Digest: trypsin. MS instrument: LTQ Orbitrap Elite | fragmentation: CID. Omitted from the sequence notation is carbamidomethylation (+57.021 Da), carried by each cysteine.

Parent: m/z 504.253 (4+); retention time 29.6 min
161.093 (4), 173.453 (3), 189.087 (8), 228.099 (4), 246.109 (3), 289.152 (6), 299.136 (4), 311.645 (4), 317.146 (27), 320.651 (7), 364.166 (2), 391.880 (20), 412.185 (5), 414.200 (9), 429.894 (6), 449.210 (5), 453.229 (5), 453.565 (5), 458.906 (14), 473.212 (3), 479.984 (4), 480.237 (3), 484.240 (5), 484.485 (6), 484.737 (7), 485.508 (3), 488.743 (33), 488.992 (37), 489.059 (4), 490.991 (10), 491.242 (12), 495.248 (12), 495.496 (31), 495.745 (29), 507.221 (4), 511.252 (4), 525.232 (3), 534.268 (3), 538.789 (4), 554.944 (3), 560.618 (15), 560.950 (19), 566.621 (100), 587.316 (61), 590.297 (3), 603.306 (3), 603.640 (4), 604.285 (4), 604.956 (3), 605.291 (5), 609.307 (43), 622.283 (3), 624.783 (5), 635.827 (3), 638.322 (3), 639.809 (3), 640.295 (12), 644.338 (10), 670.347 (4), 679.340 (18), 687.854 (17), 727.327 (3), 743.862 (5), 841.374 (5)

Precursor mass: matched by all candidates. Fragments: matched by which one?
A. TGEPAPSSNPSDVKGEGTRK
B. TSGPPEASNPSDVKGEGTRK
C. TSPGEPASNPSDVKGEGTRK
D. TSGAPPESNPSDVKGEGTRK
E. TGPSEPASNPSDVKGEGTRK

Result: D, TSGAPPESNPSDVKGEGTRK.

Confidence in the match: near certain
Ion assignments:
566.62 → y(16)³⁺
587.32 → y(11)²⁺
609.31 → y(18)³⁺
317.15 → b(4)
391.88 → y(11)³⁺
679.34 → y(13)-NH3²⁺
687.85 → y(13)²⁺
458.91 → y(13)³⁺
640.30 → b(7)
644.34 → y(12)²⁺
414.20 → b(5)
189.09 → b(2)
429.89 → y(12)³⁺
289.15 → a(4)
743.86 → y(14)-NH3²⁺
841.37 → b(9)
511.25 → b(6)
228.10 → b(3)-H2O
161.09 → a(2)
299.14 → b(4)-H2O
538.79 → y(10)²⁺
246.11 → b(3)
727.33 → b(8)
534.27 → y(15)³⁺
635.83 → y(12)-NH3²⁺
638.32 → y(19)³⁺
622.28 → b(7)-H2O
525.23 → internal PPESN
590.30 → y(17)³⁺